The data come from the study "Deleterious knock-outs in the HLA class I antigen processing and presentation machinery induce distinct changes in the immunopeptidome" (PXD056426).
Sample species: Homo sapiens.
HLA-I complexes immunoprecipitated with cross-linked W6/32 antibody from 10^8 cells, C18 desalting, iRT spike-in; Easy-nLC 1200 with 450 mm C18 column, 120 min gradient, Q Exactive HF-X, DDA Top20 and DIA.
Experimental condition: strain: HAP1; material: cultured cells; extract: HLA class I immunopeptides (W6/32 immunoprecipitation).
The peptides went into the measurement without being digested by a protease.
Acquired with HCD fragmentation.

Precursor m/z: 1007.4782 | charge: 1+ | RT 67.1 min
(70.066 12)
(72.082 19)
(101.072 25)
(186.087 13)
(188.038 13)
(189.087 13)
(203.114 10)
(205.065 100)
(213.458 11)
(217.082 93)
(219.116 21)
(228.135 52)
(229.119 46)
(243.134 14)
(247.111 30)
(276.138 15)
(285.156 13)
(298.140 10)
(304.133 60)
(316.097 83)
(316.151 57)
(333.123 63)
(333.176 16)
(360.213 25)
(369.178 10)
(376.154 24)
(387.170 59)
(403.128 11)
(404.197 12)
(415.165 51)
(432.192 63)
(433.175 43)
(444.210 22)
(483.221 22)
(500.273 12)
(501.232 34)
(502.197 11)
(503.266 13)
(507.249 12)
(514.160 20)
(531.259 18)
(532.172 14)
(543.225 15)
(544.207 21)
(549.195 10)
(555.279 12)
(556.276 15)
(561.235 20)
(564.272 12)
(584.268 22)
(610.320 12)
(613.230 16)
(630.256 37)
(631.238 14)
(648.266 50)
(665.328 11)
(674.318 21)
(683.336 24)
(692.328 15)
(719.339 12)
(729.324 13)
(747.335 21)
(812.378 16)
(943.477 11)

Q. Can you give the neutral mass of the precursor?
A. Taking the proton mass 1.00728 off the m/z and then multiplying by 1 gives 1006.471 Da.

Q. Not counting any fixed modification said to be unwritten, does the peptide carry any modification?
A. Yes. What should be reported: oxidation on M6.

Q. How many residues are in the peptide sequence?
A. It contains 9 residues.

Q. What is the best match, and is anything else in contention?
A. SEVQGM(ox)VEL
Confidence in the match: 99%
Other possibilities: -

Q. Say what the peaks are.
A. 72.08 is imm(V), 101.07 is imm(Q), 189.09 is a2, 217.08 is b2, 243.13 is y2-H2O, 285.16 is internal VQG, 304.13 is internal GM(ox)V, 316.15 is b3, 333.12 is internal QGM(ox), 360.21 is y3, 376.15 is internal M(ox)VE, 432.19 is internal VQGM(ox), 433.18 is internal GM(ox)VE, 444.21 is b4, 483.22 is b5-H2O, 500.27 is y5-CH4SO, 501.23 is b5, 507.25 is y4, 564.27 is y5, 584.27 is b6-CH4SO, 630.26 is b6-H2O, 631.24 is b6-NH3, 648.27 is b6, 674.32 is y6-H2O, 683.34 is b7-CH4SO, 692.33 is y6, 719.34 is a7, 729.32 is b7-H2O, 747.34 is b7, 812.38 is b8-CH4SO, 943.48 is precursor-CH4SO

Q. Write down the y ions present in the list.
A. y3, y4, y5 and y6.

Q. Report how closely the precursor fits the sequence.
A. The error is +6.8 ppm, given a calculated m/z of 1007.4714.

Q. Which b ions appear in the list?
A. b2, b3, b4, b5, b6 and b7.